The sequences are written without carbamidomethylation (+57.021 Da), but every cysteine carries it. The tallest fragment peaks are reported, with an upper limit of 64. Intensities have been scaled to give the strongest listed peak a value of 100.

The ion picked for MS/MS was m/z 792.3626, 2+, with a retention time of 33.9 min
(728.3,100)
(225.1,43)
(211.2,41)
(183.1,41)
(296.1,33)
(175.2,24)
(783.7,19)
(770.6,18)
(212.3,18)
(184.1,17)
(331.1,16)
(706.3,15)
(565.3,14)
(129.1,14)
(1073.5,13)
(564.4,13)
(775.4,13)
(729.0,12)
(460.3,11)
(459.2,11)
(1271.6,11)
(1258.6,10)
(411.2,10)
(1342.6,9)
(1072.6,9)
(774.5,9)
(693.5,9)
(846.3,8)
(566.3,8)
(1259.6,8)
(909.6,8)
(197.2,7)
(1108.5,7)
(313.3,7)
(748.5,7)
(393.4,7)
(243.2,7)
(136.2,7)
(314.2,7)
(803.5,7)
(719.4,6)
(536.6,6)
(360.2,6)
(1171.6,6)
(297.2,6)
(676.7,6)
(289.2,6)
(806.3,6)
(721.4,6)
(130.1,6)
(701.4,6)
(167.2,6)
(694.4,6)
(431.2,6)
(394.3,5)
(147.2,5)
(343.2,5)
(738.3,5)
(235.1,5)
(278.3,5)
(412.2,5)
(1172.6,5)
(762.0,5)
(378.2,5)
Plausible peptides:
* SHAYYVCAWDRR [99%]
Mods: only the fixed ones
Precursor error: +0.5 ppm
Share of listed intensity explained: 28%
Backbone bonds with an ion: 6 of 11
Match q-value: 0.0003
Protein's organism: Homo sapiens
Neutral mass: 1582.711 Da
Stretches of unproven order: S1-H2, Y5-V6, C7-D10
Peak assignments:
(728.3,100) "?"
(225.1,43) "b2"
(211.2,41) "?"
(183.1,41) "?"
(296.1,33) "b3"
(175.2,24) "y1"
(783.7,19) "p-H2O++"
(770.6,18) "?"
(212.3,18) "?"
(184.1,17) "?"
(331.1,16) "y2"
(706.3,15) "?"
(565.3,14) "?"
(129.1,14) "?"
(1073.5,13) "?"
(564.4,13) "?"
(775.4,13) "?"
(729.0,12) "?"
(460.3,11) "?"
(459.2,11) "b4"
(1271.6,11) "y9-NH3"
(1258.6,10) "?"
(411.2,10) "?"
(1342.6,9) "y10-NH3"
(1072.6,9) "?"
(774.5,9) "?"
(693.5,9) "?"
(846.3,8) "y6-NH3"
(566.3,8) "?"
(1259.6,8) "?"
(909.6,8) "?"
(197.2,7) "a2"
(1108.5,7) "y8-NH3"
(313.3,7) "y2-H2O"
(748.5,7) "?"
(393.4,7) "?"
(243.2,7) "?"
(136.2,7) "imm. Y"
(314.2,7) "?"
(803.5,7) "?"
(719.4,6) "?"
(536.6,6) "?"
(360.2,6) "?"
(1171.6,6) "?"
(297.2,6) "?"
(676.7,6) "?"
(289.2,6) "?"
(806.3,6) "?"
(721.4,6) "b6"
(130.1,6) "?"
(701.4,6) "?"
(167.2,6) "?"
(694.4,6) "?"
(431.2,6) "a4"
(394.3,5) "?"
(147.2,5) "?"
(343.2,5) "?"
(738.3,5) "?"
(235.1,5) "?"
(278.3,5) "b3-H2O"
(412.2,5) "?"
(1172.6,5) "?"
(762.0,5) "?"
(378.2,5) "?"

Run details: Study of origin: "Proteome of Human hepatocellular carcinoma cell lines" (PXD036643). Origin (species): Homo sapiens. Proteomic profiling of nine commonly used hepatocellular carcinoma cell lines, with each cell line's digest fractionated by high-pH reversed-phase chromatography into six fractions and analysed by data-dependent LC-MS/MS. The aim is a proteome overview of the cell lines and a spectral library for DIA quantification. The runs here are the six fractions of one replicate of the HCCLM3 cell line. Conditions of this sample: run type: fraction series; strain: HCCLM3; material: cultured cells; health: hepatocellular carcinoma; medium: DMEM with 10% fetal bovine serum; extract: whole-cell lysate tryptic peptides, high-pH reversed-phase fractionated; fraction: 4. The sample was digested using trypsin. Tandem mass spectra were obtained on Q Exactive HF by means of HCD fragmentation. Fragment m/z values are accurate only to about 0.5.